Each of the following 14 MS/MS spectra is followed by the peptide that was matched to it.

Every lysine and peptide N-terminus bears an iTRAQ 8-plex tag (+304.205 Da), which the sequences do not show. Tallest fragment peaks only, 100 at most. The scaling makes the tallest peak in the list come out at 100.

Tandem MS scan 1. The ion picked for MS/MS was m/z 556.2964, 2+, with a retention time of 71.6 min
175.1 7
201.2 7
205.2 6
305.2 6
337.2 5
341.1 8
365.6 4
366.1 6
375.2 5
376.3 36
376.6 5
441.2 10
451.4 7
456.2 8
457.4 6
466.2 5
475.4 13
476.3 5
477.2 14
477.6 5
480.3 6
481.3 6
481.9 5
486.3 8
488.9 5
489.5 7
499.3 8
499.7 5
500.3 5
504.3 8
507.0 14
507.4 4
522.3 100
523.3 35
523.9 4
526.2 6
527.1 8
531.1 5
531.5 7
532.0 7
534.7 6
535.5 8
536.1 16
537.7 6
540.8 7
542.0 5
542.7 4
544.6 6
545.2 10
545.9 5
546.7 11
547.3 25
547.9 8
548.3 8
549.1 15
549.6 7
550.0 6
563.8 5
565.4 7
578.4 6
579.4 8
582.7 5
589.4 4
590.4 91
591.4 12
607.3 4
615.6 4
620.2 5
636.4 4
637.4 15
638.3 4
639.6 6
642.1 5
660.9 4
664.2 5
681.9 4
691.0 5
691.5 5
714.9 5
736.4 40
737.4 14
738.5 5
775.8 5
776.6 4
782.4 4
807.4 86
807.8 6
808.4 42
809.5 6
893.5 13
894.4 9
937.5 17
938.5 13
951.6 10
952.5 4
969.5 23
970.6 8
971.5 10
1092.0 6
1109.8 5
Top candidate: AVDFAER (good)
Ion assignments:
- 175.1: y1 +R
- 375.2: y3 +AE
- 522.3: y4 +F
- 637.4: y5 +D
- 736.4: y6 +V
- 376.3: b1 +A
- 475.4: b2 +V
- 590.4: b3 +D
- 937.5: b6 +FAE
- 504.3: y4-H2O
- 547.3: prec-H2O 2+
- 476.3: b2 M+1
- 523.3: y4 M+1
- 591.4: b3 M+1
- 638.3: y5 M+1
- 938.5: b6 M+1

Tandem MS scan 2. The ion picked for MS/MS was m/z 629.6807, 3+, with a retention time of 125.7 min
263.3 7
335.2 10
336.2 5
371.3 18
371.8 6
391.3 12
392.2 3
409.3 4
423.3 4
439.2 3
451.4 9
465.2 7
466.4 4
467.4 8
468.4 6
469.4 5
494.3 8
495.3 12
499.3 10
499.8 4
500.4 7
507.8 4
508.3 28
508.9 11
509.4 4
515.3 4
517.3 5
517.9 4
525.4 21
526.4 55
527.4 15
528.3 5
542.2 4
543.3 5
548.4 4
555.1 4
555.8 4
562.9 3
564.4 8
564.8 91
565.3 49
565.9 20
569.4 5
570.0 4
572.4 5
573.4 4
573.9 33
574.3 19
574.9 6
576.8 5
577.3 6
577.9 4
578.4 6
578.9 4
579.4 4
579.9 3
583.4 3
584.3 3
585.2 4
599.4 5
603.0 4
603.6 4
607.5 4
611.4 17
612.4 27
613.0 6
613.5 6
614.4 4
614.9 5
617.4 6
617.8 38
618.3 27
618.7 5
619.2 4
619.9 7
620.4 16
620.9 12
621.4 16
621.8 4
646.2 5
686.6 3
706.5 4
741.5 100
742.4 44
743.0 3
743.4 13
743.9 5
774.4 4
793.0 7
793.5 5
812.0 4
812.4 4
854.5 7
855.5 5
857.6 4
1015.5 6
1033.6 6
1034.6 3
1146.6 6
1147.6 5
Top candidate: WSPVASTLPELVQR (good)
Ion assignments:
- 515.3: y4
- 741.5: y6 +PE
- 371.3: y6 2+
- 854.5: y7 +L
- 578.4: b2 +WS
- 774.4: b4 +PV
- 1033.6: b7 +AST
- 1146.6: b8 +L
- 573.9: b8 2+
- 508.3: b7-H2O 2+
- 564.8: b8-H2O 2+
- 742.4: y6 M+1
- 855.5: y7 M+1
- 1034.6: b7 M+1
- 1147.6: b8 M+1

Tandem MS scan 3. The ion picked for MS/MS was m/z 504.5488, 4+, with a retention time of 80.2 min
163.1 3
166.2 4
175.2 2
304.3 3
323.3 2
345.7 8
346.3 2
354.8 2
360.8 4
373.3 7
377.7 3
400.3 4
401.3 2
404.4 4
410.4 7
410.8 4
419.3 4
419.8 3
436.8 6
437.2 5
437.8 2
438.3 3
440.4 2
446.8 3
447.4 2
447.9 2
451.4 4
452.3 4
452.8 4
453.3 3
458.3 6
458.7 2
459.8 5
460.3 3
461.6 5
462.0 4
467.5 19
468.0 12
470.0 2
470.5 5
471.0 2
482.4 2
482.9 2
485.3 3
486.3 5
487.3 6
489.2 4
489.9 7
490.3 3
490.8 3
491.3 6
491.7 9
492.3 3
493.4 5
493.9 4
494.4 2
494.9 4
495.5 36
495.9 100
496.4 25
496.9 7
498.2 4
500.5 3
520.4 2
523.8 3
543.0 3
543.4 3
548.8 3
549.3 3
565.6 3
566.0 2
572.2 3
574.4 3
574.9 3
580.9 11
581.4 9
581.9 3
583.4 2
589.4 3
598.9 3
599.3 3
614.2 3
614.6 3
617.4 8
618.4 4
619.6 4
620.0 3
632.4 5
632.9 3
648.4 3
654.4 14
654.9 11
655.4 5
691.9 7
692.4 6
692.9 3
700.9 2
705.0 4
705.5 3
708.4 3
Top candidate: TNSTFNQVVLKR (good)
Ion assignments:
- 175.2: y1 +R
- 580.9: y7 2+
- 654.4: y8 2+ +F
- 520.4: b2 +TN
- 708.4: b4 +ST

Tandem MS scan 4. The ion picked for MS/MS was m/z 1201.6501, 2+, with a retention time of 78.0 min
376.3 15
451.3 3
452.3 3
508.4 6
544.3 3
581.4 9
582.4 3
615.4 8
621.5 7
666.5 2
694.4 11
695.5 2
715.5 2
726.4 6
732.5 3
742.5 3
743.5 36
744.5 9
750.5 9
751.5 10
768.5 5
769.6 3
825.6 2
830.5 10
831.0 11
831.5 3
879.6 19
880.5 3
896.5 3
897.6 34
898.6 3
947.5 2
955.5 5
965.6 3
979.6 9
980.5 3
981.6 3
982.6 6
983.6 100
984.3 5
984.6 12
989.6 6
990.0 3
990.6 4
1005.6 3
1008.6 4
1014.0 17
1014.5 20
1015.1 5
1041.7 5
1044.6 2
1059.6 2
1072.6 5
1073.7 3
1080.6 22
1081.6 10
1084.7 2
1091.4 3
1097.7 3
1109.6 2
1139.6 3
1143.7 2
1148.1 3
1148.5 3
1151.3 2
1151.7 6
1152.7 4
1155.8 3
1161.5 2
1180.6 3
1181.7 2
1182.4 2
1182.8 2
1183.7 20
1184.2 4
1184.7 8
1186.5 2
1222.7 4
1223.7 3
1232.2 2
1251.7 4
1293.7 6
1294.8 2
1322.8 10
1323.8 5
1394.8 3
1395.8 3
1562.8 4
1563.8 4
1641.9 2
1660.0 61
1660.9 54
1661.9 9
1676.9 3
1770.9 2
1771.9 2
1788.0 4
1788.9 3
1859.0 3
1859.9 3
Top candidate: APAAQPPATAAAPSAVGSPAAAPR (firm)
Ion assignments:
- 582.4: y6
- 825.6: y9 +VGS
- 896.5: y10 +A
- 983.6: y11 +S
- 1080.6: y12 +P
- 1151.7: y13 +A
- 1222.7: y14 +A
- 1293.7: y15 +A
- 1394.8: y16 +T
- 1562.8: y18 +PA
- 1660.0: y19 +P
- 830.5: y19 2+
- 1788.0: y20 +Q
- 1859.0: y21 +A
- 1014.5: y23 2+ +PA
- 376.3: b1 +A
- 544.3: b3 +PA
- 615.4: b4 +A
- 743.5: b5 +Q
- 1008.6: b8 +PPA
- 1109.6: b9 +T
- 1180.6: b10 +A
- 1251.7: b11 +A
- 1322.8: b12 +A
- 1676.9: b16
- 879.6: y10-NH3
- 1641.9: y19-H2O
- 1770.9: y20-NH3
- 715.5: a5
- 744.5: b5 M+1
- 880.5: y10-NH3 M+1
- 1081.6: y12 M+1
- 1181.7: b10 M+1
- 1323.8: b12 M+1
- 1563.8: y18 M+1
- 1660.9: y19 M+1
- 1771.9: y20-NH3 M+1
- 1788.9: y20 M+1
- 1859.9: y21 M+1

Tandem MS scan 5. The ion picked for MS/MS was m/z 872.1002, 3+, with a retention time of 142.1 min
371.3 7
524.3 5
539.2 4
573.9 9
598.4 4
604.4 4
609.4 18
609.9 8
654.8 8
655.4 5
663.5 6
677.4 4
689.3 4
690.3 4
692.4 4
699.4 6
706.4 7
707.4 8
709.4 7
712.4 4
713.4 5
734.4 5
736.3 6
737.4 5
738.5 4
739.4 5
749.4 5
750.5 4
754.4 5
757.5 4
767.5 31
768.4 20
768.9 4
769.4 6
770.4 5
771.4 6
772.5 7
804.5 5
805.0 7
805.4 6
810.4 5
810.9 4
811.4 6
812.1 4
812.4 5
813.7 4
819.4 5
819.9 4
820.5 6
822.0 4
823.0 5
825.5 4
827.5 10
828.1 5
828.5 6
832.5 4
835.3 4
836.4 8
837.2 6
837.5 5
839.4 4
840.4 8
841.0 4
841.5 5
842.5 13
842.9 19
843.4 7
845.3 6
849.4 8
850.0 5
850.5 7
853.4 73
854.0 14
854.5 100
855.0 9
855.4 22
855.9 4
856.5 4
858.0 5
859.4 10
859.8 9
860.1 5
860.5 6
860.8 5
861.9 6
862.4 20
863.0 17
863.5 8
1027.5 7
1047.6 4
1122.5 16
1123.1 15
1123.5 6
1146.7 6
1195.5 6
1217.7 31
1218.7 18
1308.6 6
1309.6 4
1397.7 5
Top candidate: AEVVTQDVAPNPDDPEDFPALA (good)
Ion assignments:
- 371.3: y4
- 859.4: y8
- 1397.7: y13
- 604.4: b3 +AEV
- 804.5: b5 +VT
- 1047.6: b7 +QD
- 1146.7: b8 +V
- 573.9: b8 2+
- 1217.7: b9 +A
- 609.4: b9 2+
- 1122.5: b18 2+
- 1218.7: b9 M+1

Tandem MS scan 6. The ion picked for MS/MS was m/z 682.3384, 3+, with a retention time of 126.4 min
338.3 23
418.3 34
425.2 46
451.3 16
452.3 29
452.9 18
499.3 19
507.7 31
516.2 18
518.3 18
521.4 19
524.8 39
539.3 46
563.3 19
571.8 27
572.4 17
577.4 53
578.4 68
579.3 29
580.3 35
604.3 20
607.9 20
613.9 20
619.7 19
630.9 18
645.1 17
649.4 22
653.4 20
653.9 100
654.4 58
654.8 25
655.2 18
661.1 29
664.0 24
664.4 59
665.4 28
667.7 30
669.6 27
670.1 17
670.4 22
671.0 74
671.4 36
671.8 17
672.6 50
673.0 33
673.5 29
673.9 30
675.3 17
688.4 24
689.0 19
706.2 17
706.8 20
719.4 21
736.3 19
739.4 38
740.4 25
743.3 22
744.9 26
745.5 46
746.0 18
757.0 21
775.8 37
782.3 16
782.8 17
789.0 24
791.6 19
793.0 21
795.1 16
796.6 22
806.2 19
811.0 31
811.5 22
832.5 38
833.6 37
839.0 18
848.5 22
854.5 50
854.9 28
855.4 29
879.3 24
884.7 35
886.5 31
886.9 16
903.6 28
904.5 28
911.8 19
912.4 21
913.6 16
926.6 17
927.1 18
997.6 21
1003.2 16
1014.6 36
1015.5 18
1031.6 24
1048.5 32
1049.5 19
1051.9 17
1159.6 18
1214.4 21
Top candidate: IWDLAQQM(ox)SLNSYR (firm)
Ion assignments:
- 338.3: y2 +YR
- 425.2: y3 +S
- 539.3: y4 +N
- 739.4: y6 +SL
- 886.5: y7 +M(ox)
- 1014.6: y8 +Q
- 507.7: y8 2+
- 664.0: y11 2+ +LAQ
- 418.3: b1 +I
- 719.4: b3 +WD
- 832.5: b4 +L
- 903.6: b5 +A
- 1031.6: b6 +Q
- 1159.6: b7 +Q
- 580.3: b7 2+
- 653.9: b8 2+ +M(ox)
- 811.0: b11 2+ +SLN
- 854.5: b12 2+ +S
- 1015.5: y8 M+1

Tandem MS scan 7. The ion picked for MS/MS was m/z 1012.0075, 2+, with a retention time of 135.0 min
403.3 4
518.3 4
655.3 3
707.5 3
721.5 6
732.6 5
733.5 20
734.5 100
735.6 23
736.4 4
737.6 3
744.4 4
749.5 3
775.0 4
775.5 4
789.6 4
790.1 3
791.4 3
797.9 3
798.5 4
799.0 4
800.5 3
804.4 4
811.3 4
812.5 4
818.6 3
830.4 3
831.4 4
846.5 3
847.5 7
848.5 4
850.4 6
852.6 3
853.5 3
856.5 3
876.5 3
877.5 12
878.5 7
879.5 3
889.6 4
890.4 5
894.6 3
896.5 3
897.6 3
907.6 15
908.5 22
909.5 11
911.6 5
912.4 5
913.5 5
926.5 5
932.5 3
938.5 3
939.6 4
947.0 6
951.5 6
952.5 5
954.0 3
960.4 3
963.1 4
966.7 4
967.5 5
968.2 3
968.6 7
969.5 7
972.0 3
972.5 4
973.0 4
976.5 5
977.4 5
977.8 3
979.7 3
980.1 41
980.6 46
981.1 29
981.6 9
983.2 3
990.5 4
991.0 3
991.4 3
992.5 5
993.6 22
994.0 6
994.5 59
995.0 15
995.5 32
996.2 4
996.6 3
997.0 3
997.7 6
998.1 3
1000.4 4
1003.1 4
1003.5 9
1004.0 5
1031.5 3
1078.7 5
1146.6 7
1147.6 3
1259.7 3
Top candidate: LQNEIEDLM(ox)VDVER (good)
Ion assignments:
- 403.3: y3 +VER
- 877.5: y7
- 992.5: y8 +D
- 789.6: b4
- 1031.5: b6 +IE
- 1146.6: b7 +D
- 1259.7: b8 +L
- 878.5: y7 M+1
- 1147.6: b7 M+1

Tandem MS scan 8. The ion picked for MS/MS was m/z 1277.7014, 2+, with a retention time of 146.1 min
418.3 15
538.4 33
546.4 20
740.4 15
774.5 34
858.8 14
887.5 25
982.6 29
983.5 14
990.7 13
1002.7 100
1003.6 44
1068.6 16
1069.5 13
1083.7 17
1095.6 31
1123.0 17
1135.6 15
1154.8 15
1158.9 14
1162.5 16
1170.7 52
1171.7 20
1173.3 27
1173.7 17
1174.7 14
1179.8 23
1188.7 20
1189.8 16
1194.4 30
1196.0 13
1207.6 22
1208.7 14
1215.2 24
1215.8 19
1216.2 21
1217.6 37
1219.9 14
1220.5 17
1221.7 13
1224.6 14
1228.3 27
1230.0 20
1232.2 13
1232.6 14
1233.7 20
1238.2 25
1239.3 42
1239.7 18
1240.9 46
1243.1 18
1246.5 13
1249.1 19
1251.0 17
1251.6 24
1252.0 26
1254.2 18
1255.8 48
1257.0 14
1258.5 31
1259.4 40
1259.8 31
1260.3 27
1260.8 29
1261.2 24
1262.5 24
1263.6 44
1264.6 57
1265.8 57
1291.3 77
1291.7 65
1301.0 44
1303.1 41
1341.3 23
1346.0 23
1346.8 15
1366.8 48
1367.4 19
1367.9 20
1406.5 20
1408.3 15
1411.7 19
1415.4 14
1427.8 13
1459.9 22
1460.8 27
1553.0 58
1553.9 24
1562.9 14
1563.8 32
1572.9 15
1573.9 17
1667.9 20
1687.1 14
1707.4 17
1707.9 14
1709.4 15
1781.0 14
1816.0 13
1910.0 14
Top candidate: LQVELDSVTGLLNQSDSK (firm)
Ion assignments:
- 538.4: y2 +SK
- 740.4: y4 +SD
- 982.6: y6 +NQ
- 1095.6: y7 +L
- 1208.7: y8 +L
- 1265.8: y9 +G
- 1366.8: y10 +T
- 1553.0: y12 +SV
- 1667.9: y13 +D
- 1781.0: y14 +L
- 1910.0: y15 +E
- 418.3: b1 +L
- 546.4: b2 +Q
- 774.5: b4 +VE
- 887.5: b5 +L
- 1002.7: b6 +D
- 1188.7: b8 +SV
- 1459.9: b11 +TGL
- 1572.9: b12 +L
- 1687.1: b13 +N
- 1170.7: b8-H2O
- 983.5: y6 M+1
- 1003.6: b6 M+1
- 1189.8: b8 M+1
- 1553.9: y12 M+1
- 1573.9: b12 M+1

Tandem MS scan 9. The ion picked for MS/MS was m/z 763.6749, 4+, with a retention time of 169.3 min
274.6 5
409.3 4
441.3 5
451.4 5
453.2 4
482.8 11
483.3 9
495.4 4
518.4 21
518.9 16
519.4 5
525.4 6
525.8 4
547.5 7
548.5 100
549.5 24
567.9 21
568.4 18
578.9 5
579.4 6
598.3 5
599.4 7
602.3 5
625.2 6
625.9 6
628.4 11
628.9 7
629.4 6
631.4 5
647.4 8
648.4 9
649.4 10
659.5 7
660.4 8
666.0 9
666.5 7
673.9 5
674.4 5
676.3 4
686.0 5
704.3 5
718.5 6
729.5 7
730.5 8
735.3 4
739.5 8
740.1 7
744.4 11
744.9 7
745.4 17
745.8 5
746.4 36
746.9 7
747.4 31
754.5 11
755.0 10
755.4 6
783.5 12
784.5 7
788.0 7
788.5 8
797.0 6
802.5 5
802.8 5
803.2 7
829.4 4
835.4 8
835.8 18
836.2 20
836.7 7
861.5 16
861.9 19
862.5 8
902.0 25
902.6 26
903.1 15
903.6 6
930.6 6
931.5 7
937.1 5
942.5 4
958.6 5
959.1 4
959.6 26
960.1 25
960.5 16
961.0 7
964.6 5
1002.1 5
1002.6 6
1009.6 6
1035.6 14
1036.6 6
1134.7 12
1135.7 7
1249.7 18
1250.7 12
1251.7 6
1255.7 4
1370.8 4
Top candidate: IAAFADAAVDPIDFPLAPAYAVPK (firm)
Ion assignments:
- 451.4: y1 +K
- 548.5: y2 +P
- 647.4: y3 +V
- 718.5: y4 +A
- 666.0: y10 2+
- 739.5: y11 2+ +F
- 797.0: y12 2+ +D
- 902.0: y14 2+ +PI
- 959.6: y15 2+ +D
- 964.6: b7
- 1035.6: b8 +A
- 1134.7: b9 +V
- 1249.7: b10 +D
- 861.9: b14 2+
- 549.5: y2 M+1
- 1036.6: b8 M+1
- 1135.7: b9 M+1
- 1250.7: b10 M+1

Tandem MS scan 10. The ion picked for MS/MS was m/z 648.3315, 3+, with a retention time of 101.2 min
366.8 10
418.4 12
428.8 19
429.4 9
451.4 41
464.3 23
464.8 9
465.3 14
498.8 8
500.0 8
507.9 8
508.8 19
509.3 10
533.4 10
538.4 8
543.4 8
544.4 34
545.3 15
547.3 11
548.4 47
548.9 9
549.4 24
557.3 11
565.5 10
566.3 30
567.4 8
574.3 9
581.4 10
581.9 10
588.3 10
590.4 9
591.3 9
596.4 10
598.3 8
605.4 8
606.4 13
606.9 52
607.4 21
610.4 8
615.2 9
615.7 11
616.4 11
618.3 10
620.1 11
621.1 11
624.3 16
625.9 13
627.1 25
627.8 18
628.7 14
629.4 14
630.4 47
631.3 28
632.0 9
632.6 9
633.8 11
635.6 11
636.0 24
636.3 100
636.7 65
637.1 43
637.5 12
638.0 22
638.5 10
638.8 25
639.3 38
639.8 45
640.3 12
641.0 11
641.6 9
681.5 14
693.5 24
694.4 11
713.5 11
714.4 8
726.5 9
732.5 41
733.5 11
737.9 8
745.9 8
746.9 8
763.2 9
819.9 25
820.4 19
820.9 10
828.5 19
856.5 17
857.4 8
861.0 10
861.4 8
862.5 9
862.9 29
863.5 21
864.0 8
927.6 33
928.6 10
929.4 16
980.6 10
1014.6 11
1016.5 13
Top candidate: LFQYASTDM(ox)DK (firm)
Ion assignments:
- 451.4: y1 +K
- 566.3: y2 +D
- 713.5: y3 +M(ox)
- 828.5: y4 +D
- 929.4: y5 +T
- 1016.5: y6 +S
- 508.8: y6 2+
- 544.4: y7 2+ +A
- 625.9: y8 2+ +Y
- 418.4: b1 +L
- 565.5: b2 +F
- 693.5: b3 +Q
- 856.5: b4 +Y
- 927.6: b5 +A
- 464.3: b5 2+
- 1014.6: b6 +S
- 507.9: b6 2+
- 606.9: b8-H2O 2+
- 567.4: y2 M+1
- 694.4: b3 M+1
- 857.4: b4 M+1
- 928.6: b5 M+1

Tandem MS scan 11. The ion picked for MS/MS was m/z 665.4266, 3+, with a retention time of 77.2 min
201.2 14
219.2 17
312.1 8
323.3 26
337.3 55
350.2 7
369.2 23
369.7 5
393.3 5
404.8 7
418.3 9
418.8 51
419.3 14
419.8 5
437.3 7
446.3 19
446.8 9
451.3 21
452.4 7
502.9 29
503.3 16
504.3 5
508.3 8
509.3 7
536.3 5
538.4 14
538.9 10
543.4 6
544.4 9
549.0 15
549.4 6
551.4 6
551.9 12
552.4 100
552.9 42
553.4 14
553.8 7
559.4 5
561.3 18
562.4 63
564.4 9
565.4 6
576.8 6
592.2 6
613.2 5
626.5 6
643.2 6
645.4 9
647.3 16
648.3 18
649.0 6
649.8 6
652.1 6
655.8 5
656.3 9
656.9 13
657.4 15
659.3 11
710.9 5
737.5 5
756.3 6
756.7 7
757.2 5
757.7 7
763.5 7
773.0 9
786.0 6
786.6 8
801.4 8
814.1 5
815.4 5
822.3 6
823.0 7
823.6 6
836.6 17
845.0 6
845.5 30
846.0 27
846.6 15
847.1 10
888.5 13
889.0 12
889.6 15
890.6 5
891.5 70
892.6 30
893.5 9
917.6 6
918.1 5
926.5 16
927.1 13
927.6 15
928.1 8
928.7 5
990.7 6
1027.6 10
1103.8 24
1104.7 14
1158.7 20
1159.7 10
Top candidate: KVPAVPETLK (good)
Ion assignments:
- 451.3: y1 +K
- 564.4: y2 +L
- 891.5: y5 +PET
- 446.3: y5 2+
- 990.7: y6 +V
- 1158.7: y8 +PA
- 737.5: b1 +K
- 369.2: b1 2+
- 836.6: b2 +V
- 418.8: b2 2+
- 502.9: b4 2+ +PA
- 1103.8: b5 +V
- 552.4: b5 2+
- 452.4: y1 M+1
- 892.6: y5 M+1
- 1104.7: b5 M+1
- 1159.7: y8 M+1

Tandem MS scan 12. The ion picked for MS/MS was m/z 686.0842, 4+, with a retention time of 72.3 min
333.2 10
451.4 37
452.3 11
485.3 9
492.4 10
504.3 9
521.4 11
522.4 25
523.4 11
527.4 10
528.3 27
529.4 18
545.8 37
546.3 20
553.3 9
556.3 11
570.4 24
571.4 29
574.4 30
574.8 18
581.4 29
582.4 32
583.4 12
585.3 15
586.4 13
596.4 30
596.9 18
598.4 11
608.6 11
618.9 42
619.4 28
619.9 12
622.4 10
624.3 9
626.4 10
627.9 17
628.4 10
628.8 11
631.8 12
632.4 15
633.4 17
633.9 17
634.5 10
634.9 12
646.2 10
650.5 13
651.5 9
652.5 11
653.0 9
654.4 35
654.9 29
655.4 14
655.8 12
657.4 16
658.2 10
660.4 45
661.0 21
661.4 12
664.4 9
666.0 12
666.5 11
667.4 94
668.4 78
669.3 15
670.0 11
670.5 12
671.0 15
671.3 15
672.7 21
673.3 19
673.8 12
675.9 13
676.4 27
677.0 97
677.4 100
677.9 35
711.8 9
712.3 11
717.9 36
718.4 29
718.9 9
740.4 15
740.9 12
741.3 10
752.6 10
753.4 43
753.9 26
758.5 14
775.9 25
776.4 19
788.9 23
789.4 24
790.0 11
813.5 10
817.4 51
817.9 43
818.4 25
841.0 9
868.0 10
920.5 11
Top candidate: AGEASAESTGAADGAPQEEGEAK (good)
Ion assignments:
- 451.4: y1 +K
- 522.4: y2 +A
- 660.4: y10 2+
- 717.9: y11 2+ +D
- 753.4: y12 2+ +A
- 788.9: y13 2+ +A
- 817.4: y14 2+ +G
- 868.0: y15 2+ +T
- 920.5: b7
- 618.9: b11 2+
- 654.4: b12 2+ +A
- 633.4: b4 or y3-H2O
- 452.3: y1 M+1
- 523.4: y2 M+1

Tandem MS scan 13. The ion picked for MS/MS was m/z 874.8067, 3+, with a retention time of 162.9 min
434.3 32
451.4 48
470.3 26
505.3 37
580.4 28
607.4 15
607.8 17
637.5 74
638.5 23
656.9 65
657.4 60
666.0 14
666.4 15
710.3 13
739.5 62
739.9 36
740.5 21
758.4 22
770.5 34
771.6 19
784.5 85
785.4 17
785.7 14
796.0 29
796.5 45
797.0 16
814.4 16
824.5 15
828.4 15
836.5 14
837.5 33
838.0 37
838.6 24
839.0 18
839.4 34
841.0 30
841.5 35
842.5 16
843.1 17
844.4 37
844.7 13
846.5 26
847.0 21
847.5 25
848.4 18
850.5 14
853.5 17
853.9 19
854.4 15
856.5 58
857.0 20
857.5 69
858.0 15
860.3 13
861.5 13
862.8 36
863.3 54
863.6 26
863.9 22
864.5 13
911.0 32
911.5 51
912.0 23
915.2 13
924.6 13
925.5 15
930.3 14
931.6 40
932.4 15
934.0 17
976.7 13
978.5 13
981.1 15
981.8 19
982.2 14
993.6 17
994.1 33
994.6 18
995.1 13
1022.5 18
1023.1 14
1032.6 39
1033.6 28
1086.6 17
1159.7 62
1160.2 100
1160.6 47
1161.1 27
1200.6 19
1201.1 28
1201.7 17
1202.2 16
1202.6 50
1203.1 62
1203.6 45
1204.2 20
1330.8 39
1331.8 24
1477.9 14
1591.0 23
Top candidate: EAPGPINFTVFLTM(ox)FGEK (good)
Ion assignments:
- 451.4: y1 +K
- 580.4: y2 +E
- 637.5: y3 +G
- 784.5: y4 +F
- 931.6: y5 +M(ox)
- 1032.6: y6 +T
- 934.0: y13 2+
- 434.3: b1 +E
- 505.3: b2 +A
- 1330.8: b10
- 666.0: b10 2+
- 1477.9: b11 +F
- 739.5: b11 2+
- 1591.0: b12 +L
- 796.0: b12 2+
- 846.5: b13 2+ +T
- 993.6: b15 2+ +M(ox)F
- 607.4: b9-H2O 2+
- 656.9: b10-H2O 2+
- 837.5: b13-H2O 2+
- 911.0: b14-H2O 2+
- 638.5: y3 M+1
- 785.4: y4 M+1
- 932.4: y5 M+1
- 1033.6: y6 M+1
- 1331.8: b10 M+1

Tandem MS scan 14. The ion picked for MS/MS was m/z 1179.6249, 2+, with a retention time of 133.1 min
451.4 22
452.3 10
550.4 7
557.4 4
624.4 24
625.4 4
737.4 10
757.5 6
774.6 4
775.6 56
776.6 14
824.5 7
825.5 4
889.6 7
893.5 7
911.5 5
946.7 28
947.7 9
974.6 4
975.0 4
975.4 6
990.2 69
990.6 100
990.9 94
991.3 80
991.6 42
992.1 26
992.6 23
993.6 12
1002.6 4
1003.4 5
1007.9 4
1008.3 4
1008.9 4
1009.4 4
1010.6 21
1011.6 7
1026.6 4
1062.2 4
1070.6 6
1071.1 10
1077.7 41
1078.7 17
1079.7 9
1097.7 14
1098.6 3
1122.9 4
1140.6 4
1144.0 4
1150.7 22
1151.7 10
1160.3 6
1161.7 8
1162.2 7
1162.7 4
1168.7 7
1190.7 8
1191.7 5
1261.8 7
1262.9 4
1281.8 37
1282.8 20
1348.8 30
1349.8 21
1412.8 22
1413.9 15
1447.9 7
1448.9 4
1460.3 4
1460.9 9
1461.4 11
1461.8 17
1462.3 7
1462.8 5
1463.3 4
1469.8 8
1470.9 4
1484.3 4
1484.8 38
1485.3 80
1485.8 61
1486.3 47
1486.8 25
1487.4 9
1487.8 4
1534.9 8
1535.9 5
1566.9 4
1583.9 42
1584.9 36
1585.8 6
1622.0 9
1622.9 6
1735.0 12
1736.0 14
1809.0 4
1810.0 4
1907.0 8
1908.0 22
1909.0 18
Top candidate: FGDLSSVSAIMGNPQVK (firm)
Ion assignments:
- 451.4: y1 +K
- 550.4: y2 +V
- 775.6: y4 +PQ
- 889.6: y5 +N
- 946.7: y6 +G
- 1077.7: y7 +M
- 1190.7: y8 +I
- 1261.8: y9 +A
- 1348.8: y10 +S
- 1447.9: y11 +V
- 1534.9: y12 +S
- 1622.0: y13 +S
- 1735.0: y14 +L
- 1907.0: y16 +GD
- 452.3: b1 +F
- 624.4: b3 +GD
- 737.4: b4 +L
- 824.5: b5 +S
- 911.5: b6 +S
- 1010.6: b7 +V
- 1097.7: b8 +S
- 1168.7: b9 +A
- 1281.8: b10 +I
- 1412.8: b11 +M
- 1469.8: b12 +G
- 1583.9: b13 +N
- 1809.0: b15 +PQ
- 1908.0: b16 +V
- 757.5: y4-H2O
- 893.5: b6-H2O
- 1150.7: b9-H2O
- 1566.9: b13-NH3
- 625.4: b3 M+1
- 776.6: y4 M+1
- 825.5: b5 M+1
- 947.7: y6 M+1
- 1011.6: b7 M+1
- 1078.7: y7 M+1
- 1098.6: b8 M+1
- 1151.7: b9-H2O M+1
- 1191.7: y8 M+1
- 1262.9: y9 M+1
- 1282.8: b10 M+1
- 1349.8: y10 M+1
- 1413.9: b11 M+1
- 1448.9: y11 M+1
- 1470.9: b12 M+1
- 1535.9: y12 M+1
- 1584.9: b13 M+1
- 1622.9: y13 M+1
- 1736.0: y14 M+1
- 1810.0: b15 M+1
- 1909.0: b16 M+1

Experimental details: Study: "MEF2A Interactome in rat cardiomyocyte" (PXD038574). This one is from Rattus norvegicus. Experimental condition: strain: Sprague Dawley; material: primary neonatal cardiomyocytes; treatment: anti-Flag immunoprecipitation; medium: DMEM/F12 with 10% fetal bovine serum; mixed conditions: 3 Flag-MEF2A transfected and 3 non-transfected control IPs. The proteins underwent trypsin digestion. MS/MS on Orbitrap Fusion, fragmentation by CID. Fragment tolerance: 0.5 m/z.